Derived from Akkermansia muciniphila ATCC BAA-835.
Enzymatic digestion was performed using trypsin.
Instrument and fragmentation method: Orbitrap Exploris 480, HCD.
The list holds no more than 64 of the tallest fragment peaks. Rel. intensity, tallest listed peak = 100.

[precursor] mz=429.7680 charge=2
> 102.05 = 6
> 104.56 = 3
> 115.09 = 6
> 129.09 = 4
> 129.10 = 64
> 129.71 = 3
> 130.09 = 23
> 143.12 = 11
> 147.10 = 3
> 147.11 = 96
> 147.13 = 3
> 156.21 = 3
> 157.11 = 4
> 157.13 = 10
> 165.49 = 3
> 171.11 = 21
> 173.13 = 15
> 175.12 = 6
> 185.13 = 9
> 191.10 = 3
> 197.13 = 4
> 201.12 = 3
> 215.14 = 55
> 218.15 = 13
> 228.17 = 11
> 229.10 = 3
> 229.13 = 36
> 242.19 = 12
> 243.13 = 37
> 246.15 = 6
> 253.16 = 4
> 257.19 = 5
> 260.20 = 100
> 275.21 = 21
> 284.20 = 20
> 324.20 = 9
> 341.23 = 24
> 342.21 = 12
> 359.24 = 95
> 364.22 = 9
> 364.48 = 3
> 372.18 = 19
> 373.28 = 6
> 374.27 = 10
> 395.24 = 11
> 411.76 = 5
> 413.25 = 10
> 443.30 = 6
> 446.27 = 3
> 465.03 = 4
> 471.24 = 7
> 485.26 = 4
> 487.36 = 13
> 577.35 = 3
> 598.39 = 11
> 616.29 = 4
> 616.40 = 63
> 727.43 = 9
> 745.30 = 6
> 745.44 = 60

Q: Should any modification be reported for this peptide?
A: No, nothing to report.

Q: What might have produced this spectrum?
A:
  LEELVKK: 99%

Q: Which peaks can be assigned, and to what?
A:
mz,ion
102.05,imm. E
129.10,y1-H2O
130.09,y1-NH3
147.11,y1
215.14,a2
228.17,internal-VK
243.13,b2
257.19,y2-H2O
275.21,y2
364.22,y6-H2O++
372.18,b3
374.27,y3
485.26,b4
487.36,y4
598.39,y5-H2O
616.40,y5
727.43,y6-H2O
745.44,y6

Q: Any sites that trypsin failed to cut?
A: The enzyme failed to cut after K6, giving a count of 1.

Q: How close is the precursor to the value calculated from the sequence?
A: Taking 429.7684 as the calculated m/z, the error equals -0.9 ppm.